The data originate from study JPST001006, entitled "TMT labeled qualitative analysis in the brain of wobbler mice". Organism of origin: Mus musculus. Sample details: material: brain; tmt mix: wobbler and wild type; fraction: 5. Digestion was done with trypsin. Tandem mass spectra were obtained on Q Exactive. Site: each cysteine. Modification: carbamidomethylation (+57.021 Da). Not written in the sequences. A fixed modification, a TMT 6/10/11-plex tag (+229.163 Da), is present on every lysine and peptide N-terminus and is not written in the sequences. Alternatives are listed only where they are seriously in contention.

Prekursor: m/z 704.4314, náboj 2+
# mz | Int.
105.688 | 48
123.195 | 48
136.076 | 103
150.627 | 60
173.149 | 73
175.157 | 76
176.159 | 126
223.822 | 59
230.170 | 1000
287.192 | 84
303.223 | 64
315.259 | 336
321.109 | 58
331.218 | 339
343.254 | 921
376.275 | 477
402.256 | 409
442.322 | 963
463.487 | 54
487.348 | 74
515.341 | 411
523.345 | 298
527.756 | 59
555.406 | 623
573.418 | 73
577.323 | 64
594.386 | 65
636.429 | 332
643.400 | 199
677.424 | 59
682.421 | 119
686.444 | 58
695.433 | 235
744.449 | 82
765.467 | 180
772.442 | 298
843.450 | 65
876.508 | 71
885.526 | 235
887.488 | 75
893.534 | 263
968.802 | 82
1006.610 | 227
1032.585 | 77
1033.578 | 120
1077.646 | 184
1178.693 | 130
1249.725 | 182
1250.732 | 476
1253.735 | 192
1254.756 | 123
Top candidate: TAIQELFK, probability 99%
Modified residues: only the fixed ones | Calculated monoisotopic mass: 1406.8539 Da | Bond coverage: 7 of 7 | Order not shown by the fragments: none
Assignments:
230.170 → intact tag
303.223 → a1
331.218 → b1
376.275 → y1
402.256 → b2
487.348 → a3
515.341 → b3
523.345 → y2
636.429 → y3
643.400 → b4
695.433 → parent-H2O(2+)
744.449 → a5
765.467 → y4
772.442 → b5
876.508 → y5-NH3
885.526 → b6
893.534 → y5
1006.610 → y6
1032.585 → b7
1077.646 → y7